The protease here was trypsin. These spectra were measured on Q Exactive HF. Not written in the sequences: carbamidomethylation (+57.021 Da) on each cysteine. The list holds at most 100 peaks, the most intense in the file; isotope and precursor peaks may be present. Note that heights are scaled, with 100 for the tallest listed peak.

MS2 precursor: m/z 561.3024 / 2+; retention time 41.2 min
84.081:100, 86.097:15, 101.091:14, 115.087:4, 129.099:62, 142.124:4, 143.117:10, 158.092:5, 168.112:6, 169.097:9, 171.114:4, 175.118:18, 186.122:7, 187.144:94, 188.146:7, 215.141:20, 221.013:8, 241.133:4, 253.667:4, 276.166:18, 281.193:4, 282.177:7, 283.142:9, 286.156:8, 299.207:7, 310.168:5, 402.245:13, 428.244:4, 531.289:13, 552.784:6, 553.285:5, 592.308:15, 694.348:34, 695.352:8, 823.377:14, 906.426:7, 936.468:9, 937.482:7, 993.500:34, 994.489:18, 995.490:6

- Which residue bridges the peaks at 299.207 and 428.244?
  A residue mass of 129.043, that of glutamate (E), matches the observed gap of 129.037.

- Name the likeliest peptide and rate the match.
  KGLEYEVQR
Probability correct: 0.99

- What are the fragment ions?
  84.081  imm K-NH3
86.097  imm L/I
158.092  y1-NH3
168.112  b2-H2O
169.097  b2-NH3
175.118  y1
186.122  b2
281.193  b3-H2O
282.177  b3-NH3
286.156  y2-NH3
299.207  b3
402.245  y3
428.244  b4
531.289  y4
552.784  precursor-NH3++
553.285  precursor-NH3++ 13C
694.348  y5
695.352  y5 13C
823.377  y6
936.468  y7
993.500  y8

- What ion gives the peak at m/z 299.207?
  The identity of the m/z 299.207 peak is b3: the first 3 residues (KGL), charge 1+.

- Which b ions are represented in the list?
  b2, b3 and b4.

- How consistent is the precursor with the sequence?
  The calculated m/z comes out at 561.3011, for an error of +2.3 ppm.

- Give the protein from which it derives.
  Aspartyl/glutamyl-tRNA(Asn/Gln) amidotransferase subunit B (gatB, Q04M42, Streptococcus pneumoniae), residues 224 to 232.